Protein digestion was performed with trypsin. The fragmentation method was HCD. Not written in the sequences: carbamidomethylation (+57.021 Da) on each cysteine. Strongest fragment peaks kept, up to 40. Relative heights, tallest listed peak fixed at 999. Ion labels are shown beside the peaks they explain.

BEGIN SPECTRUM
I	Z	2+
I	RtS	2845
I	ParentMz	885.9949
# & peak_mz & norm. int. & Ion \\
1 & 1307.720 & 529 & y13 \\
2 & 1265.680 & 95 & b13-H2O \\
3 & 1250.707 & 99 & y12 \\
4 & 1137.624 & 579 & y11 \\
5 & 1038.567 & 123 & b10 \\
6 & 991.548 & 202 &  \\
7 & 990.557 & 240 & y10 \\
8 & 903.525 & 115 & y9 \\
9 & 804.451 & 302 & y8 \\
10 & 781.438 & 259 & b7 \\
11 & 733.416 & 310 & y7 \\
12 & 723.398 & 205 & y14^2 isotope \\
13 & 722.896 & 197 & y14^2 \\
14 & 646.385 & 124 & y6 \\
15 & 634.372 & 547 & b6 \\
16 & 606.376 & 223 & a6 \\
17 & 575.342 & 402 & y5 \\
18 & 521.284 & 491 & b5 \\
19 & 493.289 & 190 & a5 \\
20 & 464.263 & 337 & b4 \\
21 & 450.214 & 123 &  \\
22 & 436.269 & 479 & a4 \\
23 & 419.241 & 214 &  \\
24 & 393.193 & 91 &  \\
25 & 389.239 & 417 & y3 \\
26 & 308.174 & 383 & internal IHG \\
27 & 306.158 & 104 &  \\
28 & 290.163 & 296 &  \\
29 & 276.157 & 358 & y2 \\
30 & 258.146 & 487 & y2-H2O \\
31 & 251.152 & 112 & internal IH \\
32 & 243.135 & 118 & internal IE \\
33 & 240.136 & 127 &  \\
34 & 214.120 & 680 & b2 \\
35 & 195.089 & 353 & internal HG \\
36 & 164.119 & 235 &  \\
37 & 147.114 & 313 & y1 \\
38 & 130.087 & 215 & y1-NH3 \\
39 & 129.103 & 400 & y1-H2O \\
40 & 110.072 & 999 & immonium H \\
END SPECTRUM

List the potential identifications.
VNIHGIFSVASASVIEK
Chance of being right: 0.99

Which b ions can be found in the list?
b2, b4, b5, b6, b7 and b10.

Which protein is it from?
Heat shock 70 kDa protein 4L (HSPA4L, O95757), residues 484 to 500.

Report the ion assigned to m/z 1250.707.
The peak at m/z 1250.707 belongs to y12, i.e. the last 12 residues (IFSVASASVIEK), charge 1+.